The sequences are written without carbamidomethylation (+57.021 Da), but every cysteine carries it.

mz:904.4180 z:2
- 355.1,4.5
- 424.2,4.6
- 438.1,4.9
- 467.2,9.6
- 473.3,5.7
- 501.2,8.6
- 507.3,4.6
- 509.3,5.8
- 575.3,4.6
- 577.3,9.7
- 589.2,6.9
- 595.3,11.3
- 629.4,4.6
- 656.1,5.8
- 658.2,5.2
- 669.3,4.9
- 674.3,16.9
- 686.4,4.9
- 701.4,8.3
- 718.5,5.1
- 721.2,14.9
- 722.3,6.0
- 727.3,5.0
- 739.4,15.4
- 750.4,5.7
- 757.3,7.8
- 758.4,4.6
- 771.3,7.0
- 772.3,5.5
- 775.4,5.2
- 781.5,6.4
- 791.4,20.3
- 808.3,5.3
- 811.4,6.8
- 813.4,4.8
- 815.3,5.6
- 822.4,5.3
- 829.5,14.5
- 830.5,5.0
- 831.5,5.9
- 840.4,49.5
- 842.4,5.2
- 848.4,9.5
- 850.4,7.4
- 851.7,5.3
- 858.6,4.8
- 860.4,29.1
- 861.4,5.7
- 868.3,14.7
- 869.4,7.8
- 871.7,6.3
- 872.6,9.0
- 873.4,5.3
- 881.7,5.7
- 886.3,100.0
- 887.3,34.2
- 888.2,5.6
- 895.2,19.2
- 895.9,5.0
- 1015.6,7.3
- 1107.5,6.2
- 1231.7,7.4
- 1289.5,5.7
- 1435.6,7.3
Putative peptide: ASSETTSEEGQSIQEPK (fairly high, 90%)
Mods: none
Matched intensity: 37%
Bond coverage: 7 of 16
Observed mass: 1806.821 Da
Termini: one end was not made by the enzyme
Marked peaks:
501.2 → y4
577.3 → b6
701.4 → y6
775.4 → b8-18
811.4 → y7-18
829.5 → y7
830.5 → y7 iso1
886.3 → y8
887.3 → y8 iso1
895.2 → p-18(2+)
1015.6 → y9
1107.5 → b11
1231.7 → y11
1289.5 → b13-18
1435.6 → b14

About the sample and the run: Experimental condition: run type: standard; material: synthetic tryptic peptide pool. Tandem mass spectra were obtained on Orbitrap Fusion ETD by means of CID fragmentation. The fragment scans are low resolution (about ±0.5 m/z). Material: synthetic peptides.